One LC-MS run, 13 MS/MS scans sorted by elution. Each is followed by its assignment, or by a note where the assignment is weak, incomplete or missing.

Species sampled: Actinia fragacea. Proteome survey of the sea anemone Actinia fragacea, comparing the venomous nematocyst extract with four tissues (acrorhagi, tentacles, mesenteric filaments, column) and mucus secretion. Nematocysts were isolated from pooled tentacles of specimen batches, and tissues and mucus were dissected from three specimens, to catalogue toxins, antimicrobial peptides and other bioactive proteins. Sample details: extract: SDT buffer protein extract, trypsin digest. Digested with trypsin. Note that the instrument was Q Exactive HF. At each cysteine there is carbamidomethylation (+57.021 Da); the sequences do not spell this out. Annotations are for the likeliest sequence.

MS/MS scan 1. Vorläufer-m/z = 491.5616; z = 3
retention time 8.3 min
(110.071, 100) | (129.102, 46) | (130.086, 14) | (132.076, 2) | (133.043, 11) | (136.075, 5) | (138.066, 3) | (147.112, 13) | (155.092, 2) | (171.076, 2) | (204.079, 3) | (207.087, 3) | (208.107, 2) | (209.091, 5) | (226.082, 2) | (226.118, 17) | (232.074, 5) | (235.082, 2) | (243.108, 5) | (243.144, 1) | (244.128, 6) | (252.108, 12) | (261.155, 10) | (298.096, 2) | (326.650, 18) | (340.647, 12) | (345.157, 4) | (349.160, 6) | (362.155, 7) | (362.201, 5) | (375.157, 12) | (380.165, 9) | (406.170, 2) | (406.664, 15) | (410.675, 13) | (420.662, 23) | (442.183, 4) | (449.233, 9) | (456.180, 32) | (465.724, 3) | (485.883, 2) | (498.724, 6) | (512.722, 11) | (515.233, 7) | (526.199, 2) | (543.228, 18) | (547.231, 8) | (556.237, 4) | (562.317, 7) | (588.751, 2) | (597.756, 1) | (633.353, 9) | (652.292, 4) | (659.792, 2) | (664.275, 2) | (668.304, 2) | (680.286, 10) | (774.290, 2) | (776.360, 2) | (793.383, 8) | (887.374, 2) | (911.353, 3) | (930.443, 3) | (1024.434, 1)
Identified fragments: 129.10 -> y1-H2O, 130.09 -> y1-NH3, 136.08 -> imm. Y, 147.11 -> y1, 362.20 -> y3, 449.23 -> y4, 485.88 -> prec-NH3+++, 562.32 -> y5, 680.29 -> y11++, 1024.43 -> b8
Call: LEDM(+15.99)ENYLSNTK (confidence 0.45); LEDM(+15.99)ENYLSTNK (confidence 0.10); anything else (confidence 0.45)
Two adjacent residues could be the other way round.

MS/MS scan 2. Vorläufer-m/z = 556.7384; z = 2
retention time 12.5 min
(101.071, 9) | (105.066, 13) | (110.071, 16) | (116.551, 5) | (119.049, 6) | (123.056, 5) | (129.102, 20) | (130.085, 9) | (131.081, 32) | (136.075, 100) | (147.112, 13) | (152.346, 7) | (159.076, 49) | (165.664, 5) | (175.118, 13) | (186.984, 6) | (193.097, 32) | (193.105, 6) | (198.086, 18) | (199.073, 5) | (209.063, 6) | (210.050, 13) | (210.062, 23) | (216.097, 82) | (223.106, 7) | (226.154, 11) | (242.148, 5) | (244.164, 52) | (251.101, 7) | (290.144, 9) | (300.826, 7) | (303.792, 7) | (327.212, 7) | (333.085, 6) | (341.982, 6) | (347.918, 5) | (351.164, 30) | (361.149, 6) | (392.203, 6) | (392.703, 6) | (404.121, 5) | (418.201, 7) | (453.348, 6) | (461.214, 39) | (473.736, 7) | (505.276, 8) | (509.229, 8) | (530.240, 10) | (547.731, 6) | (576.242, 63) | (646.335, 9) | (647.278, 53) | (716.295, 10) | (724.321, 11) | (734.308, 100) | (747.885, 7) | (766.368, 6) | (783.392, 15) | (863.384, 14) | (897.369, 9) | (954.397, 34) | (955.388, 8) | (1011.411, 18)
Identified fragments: -
Call: no peptide assigned

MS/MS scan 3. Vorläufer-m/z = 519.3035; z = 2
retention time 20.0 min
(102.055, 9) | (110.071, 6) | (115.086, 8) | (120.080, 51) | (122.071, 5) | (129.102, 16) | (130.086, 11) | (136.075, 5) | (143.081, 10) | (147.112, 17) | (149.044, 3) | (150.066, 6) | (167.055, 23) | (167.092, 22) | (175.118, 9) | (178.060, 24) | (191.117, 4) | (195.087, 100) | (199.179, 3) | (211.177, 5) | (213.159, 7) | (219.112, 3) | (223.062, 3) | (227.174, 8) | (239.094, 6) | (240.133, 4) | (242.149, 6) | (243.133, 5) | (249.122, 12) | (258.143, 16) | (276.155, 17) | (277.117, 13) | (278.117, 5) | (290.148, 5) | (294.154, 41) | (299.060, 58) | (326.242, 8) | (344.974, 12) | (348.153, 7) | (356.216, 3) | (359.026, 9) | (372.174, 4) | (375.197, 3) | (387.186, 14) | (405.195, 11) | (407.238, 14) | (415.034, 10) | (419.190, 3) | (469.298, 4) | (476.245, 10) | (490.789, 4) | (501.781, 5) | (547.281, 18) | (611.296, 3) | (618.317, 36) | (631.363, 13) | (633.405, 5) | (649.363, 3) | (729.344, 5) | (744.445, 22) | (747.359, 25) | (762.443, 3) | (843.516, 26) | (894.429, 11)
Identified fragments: -
Call: no reliable match

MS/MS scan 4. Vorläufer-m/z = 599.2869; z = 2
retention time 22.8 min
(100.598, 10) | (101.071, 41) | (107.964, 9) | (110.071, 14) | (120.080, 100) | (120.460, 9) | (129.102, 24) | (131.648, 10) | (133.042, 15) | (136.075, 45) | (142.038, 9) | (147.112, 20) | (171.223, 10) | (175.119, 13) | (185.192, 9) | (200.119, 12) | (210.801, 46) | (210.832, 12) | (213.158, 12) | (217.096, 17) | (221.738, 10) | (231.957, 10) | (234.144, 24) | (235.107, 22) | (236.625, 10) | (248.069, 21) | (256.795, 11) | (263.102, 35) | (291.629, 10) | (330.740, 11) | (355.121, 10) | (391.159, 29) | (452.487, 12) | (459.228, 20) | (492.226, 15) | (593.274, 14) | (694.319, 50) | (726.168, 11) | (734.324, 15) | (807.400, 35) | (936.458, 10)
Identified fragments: -
Call: none found

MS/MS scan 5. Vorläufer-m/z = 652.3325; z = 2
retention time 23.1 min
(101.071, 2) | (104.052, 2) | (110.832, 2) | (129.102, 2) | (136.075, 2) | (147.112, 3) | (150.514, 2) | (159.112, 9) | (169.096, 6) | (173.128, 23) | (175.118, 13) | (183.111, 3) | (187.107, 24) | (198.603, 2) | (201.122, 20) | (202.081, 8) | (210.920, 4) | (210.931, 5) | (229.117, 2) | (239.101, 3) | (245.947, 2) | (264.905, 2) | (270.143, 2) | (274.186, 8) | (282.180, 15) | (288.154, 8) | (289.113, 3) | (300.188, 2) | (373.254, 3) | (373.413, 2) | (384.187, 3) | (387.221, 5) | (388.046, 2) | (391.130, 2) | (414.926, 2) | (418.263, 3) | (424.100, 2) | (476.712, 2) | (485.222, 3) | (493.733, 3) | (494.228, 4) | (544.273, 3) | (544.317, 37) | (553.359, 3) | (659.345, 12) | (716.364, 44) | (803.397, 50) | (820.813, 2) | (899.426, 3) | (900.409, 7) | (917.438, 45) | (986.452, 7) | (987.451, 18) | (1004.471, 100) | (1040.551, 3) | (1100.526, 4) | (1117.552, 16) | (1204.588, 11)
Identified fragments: -
Call: unknown

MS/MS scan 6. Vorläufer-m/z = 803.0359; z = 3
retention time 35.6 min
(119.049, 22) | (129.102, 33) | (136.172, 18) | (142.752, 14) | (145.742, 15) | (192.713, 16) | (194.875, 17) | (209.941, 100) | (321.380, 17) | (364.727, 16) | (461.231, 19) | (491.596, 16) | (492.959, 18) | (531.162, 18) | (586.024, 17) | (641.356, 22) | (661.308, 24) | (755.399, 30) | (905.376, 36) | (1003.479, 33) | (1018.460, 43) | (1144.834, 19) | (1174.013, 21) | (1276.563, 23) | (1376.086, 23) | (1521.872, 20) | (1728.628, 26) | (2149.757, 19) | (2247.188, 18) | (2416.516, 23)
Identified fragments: 129.10 -> y1-H2O, 461.23 -> y4, 641.36 -> b6, 661.31 -> y6, 755.40 -> b7, 905.38 -> y8, 1003.48 -> b9, 1018.46 -> y9
Call: KLDGQVNTM(+15.99)QEELDEAENEAK (confidence 0.90)
Elemental formula: C97H159N27O42S; Precursor error: +0.1 ppm

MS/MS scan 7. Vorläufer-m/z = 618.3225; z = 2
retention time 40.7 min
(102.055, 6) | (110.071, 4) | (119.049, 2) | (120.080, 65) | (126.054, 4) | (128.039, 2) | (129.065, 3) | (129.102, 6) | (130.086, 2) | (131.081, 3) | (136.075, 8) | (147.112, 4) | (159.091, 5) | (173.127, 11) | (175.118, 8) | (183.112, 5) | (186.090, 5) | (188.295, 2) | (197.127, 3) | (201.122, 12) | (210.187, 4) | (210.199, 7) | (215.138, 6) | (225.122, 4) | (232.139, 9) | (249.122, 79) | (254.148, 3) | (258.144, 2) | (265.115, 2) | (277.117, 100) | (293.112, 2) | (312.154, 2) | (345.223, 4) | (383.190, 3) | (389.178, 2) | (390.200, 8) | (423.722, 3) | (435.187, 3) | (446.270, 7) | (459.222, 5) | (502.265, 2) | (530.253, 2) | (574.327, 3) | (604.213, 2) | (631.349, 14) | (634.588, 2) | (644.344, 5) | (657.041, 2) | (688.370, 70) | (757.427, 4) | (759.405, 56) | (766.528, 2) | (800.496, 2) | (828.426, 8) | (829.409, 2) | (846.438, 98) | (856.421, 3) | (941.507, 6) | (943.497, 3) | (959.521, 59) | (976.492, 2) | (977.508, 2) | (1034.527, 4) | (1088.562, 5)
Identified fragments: -
Call: none found

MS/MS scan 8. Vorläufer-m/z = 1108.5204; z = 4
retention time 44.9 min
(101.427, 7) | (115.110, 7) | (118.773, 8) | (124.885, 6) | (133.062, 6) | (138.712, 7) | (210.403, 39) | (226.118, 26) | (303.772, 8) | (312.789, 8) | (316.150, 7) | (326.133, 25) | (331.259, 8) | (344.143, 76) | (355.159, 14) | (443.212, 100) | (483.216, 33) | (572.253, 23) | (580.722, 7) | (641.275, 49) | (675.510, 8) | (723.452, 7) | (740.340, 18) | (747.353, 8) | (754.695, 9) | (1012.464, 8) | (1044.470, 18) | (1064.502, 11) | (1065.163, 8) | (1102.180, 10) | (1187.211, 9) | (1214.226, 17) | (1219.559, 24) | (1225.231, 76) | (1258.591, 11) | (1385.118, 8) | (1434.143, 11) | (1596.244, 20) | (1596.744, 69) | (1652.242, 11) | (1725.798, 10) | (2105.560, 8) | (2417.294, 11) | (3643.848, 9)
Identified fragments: 226.12 -> PQ internal, 316.15 -> a3, 326.13 -> b3-H2O, 344.14 -> b3, 355.16 -> PQE internal, 443.21 -> b4, 483.22 -> PQEQ internal, 572.25 -> b5, 641.28 -> b6-H2O, 740.34 -> b7-H2O, 747.35 -> y7, 1012.46 -> y18++, 1044.47 -> y10, 1064.50 -> y29+++, 1225.23 -> y33+++, 1434.14 -> y26++, 1596.24 -> y29++, 1596.74 -> y29++ M+1
Call: (+42.01)-ATEVESVPQEQPQVVVEESKGDENHVEENKPAEEAEAAEK (confidence 0.60); anything else (confidence 0.40)

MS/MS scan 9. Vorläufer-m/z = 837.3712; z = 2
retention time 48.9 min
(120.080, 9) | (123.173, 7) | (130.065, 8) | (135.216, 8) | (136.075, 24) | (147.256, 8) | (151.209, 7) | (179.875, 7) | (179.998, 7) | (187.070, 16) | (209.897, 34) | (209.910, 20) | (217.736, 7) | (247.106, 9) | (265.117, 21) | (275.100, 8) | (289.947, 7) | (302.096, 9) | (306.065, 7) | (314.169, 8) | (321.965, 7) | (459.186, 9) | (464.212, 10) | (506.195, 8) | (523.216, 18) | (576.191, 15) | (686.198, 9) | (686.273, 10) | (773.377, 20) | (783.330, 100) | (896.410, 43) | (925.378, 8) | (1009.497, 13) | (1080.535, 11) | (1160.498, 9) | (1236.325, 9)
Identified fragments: 136.08 -> imm. Y, 187.07 -> GE internal, 265.12 -> a2, 275.10 -> b2-H2O, 302.10 -> GED internal, 523.22 -> y4, 576.19 -> b5-H2O, 686.27 -> y5, 783.33 -> y6, 896.41 -> y7, 1009.50 -> y8, 1080.54 -> y9
Call: EYGEDALLPYCESK (confidence 0.90)
Elemental formula: C73H108N16O27S; Precursor error: -0.7 ppm

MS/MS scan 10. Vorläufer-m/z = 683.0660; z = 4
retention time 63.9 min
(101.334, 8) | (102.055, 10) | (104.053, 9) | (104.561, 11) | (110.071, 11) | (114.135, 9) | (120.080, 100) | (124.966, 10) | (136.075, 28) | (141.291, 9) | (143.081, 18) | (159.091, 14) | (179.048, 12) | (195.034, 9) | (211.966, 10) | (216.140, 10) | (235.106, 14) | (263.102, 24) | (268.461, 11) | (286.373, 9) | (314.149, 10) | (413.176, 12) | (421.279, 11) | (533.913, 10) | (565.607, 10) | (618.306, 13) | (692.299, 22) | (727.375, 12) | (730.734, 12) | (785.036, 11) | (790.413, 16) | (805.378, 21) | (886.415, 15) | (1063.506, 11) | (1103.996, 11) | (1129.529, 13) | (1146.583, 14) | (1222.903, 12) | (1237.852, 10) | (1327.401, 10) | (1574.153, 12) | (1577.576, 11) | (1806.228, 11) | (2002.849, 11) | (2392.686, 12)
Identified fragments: 102.06 -> imm. E, 104.05 -> imm. M, 110.07 -> imm. H, 120.08 -> imm. F, 159.09 -> imm. W, 235.11 -> a2, 263.10 -> b2, 692.30 -> y6, 805.38 -> y7, 1063.51 -> y19++, 1104.00 -> b20-NH3++
Call: FDDPEGQAVFWHSSAHILGEAMER (confidence 0.60); anything else (confidence 0.40)

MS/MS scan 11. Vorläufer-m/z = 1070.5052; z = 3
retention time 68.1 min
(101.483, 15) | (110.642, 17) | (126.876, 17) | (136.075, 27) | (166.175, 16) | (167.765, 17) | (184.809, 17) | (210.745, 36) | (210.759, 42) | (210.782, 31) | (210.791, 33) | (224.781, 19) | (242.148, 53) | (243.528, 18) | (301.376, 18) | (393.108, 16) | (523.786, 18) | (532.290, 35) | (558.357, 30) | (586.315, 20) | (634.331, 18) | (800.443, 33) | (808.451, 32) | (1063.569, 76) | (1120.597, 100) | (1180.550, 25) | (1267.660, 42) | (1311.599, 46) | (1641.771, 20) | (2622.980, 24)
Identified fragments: 136.08 -> imm. Y, 242.15 -> GAL internal, 532.29 -> y11++, 558.36 -> y6, 586.32 -> b5, 634.33 -> y13++, 800.44 -> b7, 808.45 -> y8, 1063.57 -> y11, 1120.60 -> y12, 1180.55 -> b10, 1267.66 -> y13, 1311.60 -> b11
Call: KTNLETLGCYMSETGQEFGPGTSYGGALIK (confidence 0.90)
Elemental formula: C139H217N35O48S2; Precursor error: -3.7 ppm

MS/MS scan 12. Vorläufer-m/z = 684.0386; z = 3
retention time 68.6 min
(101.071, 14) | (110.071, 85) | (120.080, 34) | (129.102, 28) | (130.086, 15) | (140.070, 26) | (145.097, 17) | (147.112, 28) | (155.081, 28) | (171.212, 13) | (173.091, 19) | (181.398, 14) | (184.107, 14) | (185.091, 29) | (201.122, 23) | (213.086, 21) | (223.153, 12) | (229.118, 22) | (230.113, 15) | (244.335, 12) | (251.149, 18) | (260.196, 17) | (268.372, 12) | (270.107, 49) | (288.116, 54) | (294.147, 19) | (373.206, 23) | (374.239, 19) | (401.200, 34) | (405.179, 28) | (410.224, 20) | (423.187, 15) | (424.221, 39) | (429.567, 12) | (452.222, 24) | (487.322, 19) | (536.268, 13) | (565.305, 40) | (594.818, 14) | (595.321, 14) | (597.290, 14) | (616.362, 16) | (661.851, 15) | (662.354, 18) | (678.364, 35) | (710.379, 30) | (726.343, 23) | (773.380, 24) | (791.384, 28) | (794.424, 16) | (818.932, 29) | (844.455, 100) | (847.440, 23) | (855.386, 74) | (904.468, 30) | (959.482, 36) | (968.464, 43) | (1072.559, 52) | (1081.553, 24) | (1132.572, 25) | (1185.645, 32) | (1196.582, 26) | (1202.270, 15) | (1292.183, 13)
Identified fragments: -
Call: unidentified

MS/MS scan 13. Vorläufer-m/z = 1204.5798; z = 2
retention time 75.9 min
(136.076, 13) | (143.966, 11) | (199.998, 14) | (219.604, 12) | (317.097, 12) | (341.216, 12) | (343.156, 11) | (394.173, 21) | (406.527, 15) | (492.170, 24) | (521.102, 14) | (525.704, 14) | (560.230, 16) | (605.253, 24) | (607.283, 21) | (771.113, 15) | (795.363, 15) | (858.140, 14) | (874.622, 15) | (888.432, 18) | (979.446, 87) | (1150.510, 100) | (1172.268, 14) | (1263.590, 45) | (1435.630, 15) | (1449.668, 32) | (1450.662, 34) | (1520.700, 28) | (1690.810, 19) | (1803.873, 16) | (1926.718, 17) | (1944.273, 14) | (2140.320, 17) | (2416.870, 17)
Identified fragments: 341.22 -> GGIL internal, 343.16 -> DGGI internal, 394.17 -> y3, 492.17 -> b5, 605.25 -> b6, 607.28 -> y6, 795.36 -> y8, 888.43 -> b9, 979.45 -> y10, 1150.51 -> y12, 1263.59 -> y13, 1449.67 -> y14, 1450.66 -> y14 M+1, 1520.70 -> y15, 1690.81 -> y17
Call: DFDGGILGLAWIGNPSSTGGVCSK (confidence 0.90)
Elemental formula: C105H162N28O35S; Precursor error: -1.1 ppm